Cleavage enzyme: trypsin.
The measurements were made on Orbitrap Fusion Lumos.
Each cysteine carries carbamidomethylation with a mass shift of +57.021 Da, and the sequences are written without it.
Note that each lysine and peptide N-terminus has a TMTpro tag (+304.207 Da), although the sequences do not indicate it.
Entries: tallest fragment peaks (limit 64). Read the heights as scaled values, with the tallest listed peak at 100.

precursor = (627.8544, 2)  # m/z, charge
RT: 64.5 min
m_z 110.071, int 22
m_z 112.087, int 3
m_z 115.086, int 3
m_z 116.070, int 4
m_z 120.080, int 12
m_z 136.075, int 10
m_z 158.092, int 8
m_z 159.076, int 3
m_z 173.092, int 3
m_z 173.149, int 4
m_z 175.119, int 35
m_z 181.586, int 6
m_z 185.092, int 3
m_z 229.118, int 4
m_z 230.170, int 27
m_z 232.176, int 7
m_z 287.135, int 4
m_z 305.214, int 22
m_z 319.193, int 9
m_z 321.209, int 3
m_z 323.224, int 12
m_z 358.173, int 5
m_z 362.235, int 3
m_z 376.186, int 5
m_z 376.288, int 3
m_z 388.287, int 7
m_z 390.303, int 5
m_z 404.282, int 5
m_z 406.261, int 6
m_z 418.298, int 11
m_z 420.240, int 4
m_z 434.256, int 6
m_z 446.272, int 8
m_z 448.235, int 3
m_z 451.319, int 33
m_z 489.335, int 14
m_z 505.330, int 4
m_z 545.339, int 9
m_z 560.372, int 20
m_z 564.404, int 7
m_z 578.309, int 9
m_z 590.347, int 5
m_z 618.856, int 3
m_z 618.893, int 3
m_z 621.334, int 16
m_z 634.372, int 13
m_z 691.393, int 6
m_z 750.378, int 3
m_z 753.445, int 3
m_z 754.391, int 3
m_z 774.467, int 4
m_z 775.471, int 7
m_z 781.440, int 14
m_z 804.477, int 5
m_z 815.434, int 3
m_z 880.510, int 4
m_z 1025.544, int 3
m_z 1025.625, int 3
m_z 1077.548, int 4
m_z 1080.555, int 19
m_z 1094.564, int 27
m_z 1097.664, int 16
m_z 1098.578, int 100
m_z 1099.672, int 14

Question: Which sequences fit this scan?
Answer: TVEFVAER
Reliability: very high

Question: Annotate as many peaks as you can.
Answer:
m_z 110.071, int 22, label ?
m_z 112.087, int 3, label imm R-NH3
m_z 115.086, int 3, label ?
m_z 116.070, int 4, label ?
m_z 120.080, int 12, label imm F
m_z 136.075, int 10, label ?
m_z 158.092, int 8, label y_1-NH3
m_z 159.076, int 3, label ?
m_z 173.092, int 3, label ?
m_z 173.149, int 4, label ?
m_z 175.119, int 35, label y_1
m_z 181.586, int 6, label ?
m_z 185.092, int 3, label ?
m_z 229.118, int 4, label ?
m_z 230.170, int 27, label ?
m_z 232.176, int 7, label ?
m_z 287.135, int 4, label y_2-NH3
m_z 305.214, int 22, label tag ion
m_z 319.193, int 9, label ?
m_z 321.209, int 3, label ?
m_z 323.224, int 12, label ?
m_z 358.173, int 5, label y_3-NH3
m_z 362.235, int 3, label ?
m_z 376.186, int 5, label ?
m_z 376.288, int 3, label ?
m_z 388.287, int 7, label ?
m_z 390.303, int 5, label ?
m_z 404.282, int 5, label ?
m_z 406.261, int 6, label b_1
m_z 418.298, int 11, label ?
m_z 420.240, int 4, label ?
m_z 434.256, int 6, label ?
m_z 446.272, int 8, label ?
m_z 448.235, int 3, label ?
m_z 451.319, int 33, label ?
m_z 489.335, int 14, label ?
m_z 505.330, int 4, label b_2
m_z 545.339, int 9, label ?
m_z 560.372, int 20, label ?
m_z 564.404, int 7, label ?
m_z 578.309, int 9, label ?
m_z 590.347, int 5, label ?
m_z 618.856, int 3, label ?
m_z 618.893, int 3, label ?
m_z 621.334, int 16, label y_5
m_z 634.372, int 13, label b_3
m_z 691.393, int 6, label ?
m_z 750.378, int 3, label y_6
m_z 753.445, int 3, label a_4
m_z 754.391, int 3, label ?
m_z 774.467, int 4, label ?
m_z 775.471, int 7, label ?
m_z 781.440, int 14, label b_4
m_z 804.477, int 5, label ?
m_z 815.434, int 3, label ?
m_z 880.510, int 4, label b_5
m_z 1025.544, int 3, label ?
m_z 1025.625, int 3, label ?
m_z 1077.548, int 4, label ?
m_z 1080.555, int 19, label ?
m_z 1094.564, int 27, label ?
m_z 1097.664, int 16, label ?
m_z 1098.578, int 100, label ?
m_z 1099.672, int 14, label ?

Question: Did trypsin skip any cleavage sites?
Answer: Count: 0.

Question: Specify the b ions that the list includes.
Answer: b1, b2, b3, b4 and b5.

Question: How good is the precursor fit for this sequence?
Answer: Error in ppm: +0.2 (calculated m/z 627.8543).